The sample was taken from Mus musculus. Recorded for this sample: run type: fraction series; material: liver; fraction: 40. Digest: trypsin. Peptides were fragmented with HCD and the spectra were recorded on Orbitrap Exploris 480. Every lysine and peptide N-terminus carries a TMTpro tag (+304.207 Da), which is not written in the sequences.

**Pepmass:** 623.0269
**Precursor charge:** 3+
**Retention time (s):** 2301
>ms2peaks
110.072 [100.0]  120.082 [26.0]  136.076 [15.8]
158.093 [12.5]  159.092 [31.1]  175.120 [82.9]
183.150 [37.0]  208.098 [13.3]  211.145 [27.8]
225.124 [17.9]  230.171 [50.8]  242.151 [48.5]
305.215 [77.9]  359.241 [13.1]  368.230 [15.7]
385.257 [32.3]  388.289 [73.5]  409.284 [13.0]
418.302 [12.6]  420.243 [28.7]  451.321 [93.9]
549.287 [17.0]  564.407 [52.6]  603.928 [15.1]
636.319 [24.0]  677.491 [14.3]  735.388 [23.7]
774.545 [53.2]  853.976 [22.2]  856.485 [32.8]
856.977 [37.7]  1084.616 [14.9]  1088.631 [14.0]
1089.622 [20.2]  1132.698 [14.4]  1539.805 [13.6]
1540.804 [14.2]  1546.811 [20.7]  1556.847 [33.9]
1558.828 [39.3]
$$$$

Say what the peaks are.
- 175.120: y1 +R
- 385.257: y3 +PL
- 409.284: y4^2 +K
- 420.243: b1 +D
- 549.287: b2 +E
- 636.319: b3 +S
- 735.388: b4 +V
- 158.093: y1-NH3
- 368.230: y3-NH3
- 159.092: imm W
- 305.215: intact tag

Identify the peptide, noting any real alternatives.
DESVWEKPLR - 99%

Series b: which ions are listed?
b1, b2, b3 and b4.

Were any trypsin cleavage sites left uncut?
None present.